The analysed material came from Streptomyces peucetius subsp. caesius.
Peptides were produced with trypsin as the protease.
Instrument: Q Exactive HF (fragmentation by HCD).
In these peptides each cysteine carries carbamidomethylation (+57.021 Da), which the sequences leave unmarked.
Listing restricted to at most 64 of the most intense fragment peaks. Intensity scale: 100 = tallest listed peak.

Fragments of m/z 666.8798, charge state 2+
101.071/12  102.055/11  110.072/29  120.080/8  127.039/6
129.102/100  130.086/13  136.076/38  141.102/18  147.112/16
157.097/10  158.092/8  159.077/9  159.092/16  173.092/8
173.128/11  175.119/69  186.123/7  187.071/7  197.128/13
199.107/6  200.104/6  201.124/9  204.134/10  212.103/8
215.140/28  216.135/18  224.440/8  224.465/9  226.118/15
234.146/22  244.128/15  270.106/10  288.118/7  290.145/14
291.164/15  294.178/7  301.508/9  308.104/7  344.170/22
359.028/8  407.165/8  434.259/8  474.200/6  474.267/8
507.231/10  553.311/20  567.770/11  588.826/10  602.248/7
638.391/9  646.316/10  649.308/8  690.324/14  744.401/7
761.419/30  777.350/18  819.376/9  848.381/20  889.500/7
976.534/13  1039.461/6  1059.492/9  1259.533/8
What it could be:
1. GVSLSKGGNVSLSK - very high
Modified residues: none; Calculated mass: 1331.7409 Da; Precursor mass error: +3.1 ppm; Explained intensity: 30%; Bond coverage: 8 of 13; Species: Streptomyces peucetius; Observed mass: 1331.745 Da; Order not fixed by the main ion series: G1-V2, G7-V10, S11-L12
Peaks accounted for:
129.102 a2
761.419 y8
234.146 y2
216.135 a3
147.112 y1
244.128 b3
226.118 b3-H2O
130.086 y1-NH3
976.534 y10
157.097 b2
588.826 y12++
434.259 y4
889.500 y9
Probable co-eluting peptide: DATAQAMGDVAER/2 at m/z 667.81, with y1 175.119, b2 187.071, b3 288.118, y4 474.267, y6 646.316, y7 777.350